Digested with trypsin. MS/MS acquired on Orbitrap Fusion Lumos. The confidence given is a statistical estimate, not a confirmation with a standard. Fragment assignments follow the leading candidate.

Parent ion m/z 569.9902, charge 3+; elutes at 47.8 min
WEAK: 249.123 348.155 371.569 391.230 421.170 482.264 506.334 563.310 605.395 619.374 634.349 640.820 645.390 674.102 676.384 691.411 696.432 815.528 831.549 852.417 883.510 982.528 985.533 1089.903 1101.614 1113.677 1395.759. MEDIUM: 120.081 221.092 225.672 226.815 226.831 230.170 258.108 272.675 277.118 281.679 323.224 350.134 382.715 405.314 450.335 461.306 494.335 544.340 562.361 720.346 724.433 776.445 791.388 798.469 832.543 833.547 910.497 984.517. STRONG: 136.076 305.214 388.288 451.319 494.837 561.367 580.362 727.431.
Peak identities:
imm. F: 120.081
imm. Y: 136.076
internal YG: 221.092
internal FE-CO: 249.123
internal GEA: 258.108
b(2)-NH3 2+: 272.675
internal FE: 277.118
y(2)-H2O 2+: 281.679
cleaved tag: 305.214
internal EAF: 348.155
internal YGE: 350.134
b(4)-NH3 2+: 382.715
b(4) 2+: 391.230
a(1): 405.314
internal YGEA: 421.170
y(1): 451.319
b(6)-H2O 2+: 482.264
b(2)-NH3: 544.340
b(2): 561.367
y(2): 580.362
a(3): 696.432
b(3): 724.433
y(3): 727.431
y(4): 798.469
b(5): 910.497
Proposed peptide: K[TMTpro]QYGEAFEK[TMTpro] [90%]; alternatively [TMTpro]-KQYGEAFEK[TMTpro] [10%]
PTMs: a TMTpro tag on K1 and a TMTpro tag on K9
Theoretical neutral mass: 1706.9489 Da
Explained intensity: 58%
Bond coverage: 7 of 8
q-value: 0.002
Precursor neutral mass: 1706.949 Da